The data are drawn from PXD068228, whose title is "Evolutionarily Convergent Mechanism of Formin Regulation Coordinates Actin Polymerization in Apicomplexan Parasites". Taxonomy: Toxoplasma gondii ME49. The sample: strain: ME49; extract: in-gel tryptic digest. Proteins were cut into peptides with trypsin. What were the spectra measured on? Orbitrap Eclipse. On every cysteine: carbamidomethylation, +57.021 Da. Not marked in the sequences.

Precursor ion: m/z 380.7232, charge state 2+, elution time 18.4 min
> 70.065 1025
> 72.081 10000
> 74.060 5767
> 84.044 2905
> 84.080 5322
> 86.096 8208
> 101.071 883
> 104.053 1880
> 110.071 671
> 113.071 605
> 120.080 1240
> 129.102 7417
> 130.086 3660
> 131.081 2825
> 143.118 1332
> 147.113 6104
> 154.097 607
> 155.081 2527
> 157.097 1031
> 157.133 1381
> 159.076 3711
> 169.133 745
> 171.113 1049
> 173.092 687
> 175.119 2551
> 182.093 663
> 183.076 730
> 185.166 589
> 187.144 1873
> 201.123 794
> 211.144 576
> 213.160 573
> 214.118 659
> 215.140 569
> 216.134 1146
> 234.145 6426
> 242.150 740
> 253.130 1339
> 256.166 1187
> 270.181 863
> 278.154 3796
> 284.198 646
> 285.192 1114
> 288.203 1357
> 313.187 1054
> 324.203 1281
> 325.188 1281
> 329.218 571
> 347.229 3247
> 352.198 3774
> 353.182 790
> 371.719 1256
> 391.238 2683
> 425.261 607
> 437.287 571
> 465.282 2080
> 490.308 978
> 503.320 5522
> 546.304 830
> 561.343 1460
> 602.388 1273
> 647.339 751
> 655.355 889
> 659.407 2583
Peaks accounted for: 147.11 is y1, 278.15 is y2, 391.24 is y3, 490.31 is y4, 561.34 is y5, 129.10 is y1-H2O, 130.09 is y1-NH3, 182.09 is b2-H2O, 183.08 is b2-NH3, 253.13 is b3-H2O, 352.20 is b4-H2O, 353.18 is b4-NH3, 465.28 is b5-H2O, 101.07 is a1, 371.72 is parent-H2O++, 242.15 is AAV internal, 284.20 is AVL internal, 72.08 is imm(V), 84.04 is imm(Q-NH3), 84.08 is imm(K-NH3), 86.10 is imm(L/I), 104.05 is imm(M)
Best candidate: QAAVLMK (99%)
Mods: none | Monoisotopic mass: 759.4313 Da | Error: +0.7 ppm | Backbone bonds with an ion: 5 of 6 | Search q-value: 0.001 | Protein: Calcium-dependent protein kinase 1 (CDPK2A, S8F5F3) | Protein positions: 372-378 | Species: Toxoplasma gondii | Observed mass: 759.432 Da | Order not fixed by the main ion series: Q1-A2
Likely interfering peptide: TGVGVISK, charge 2, m/z 380.73; its peaks: 159.08 is b2, 234.15 is y2, 347.23 is y3, 503.32 is y5, 602.39 is y6, 659.41 is y7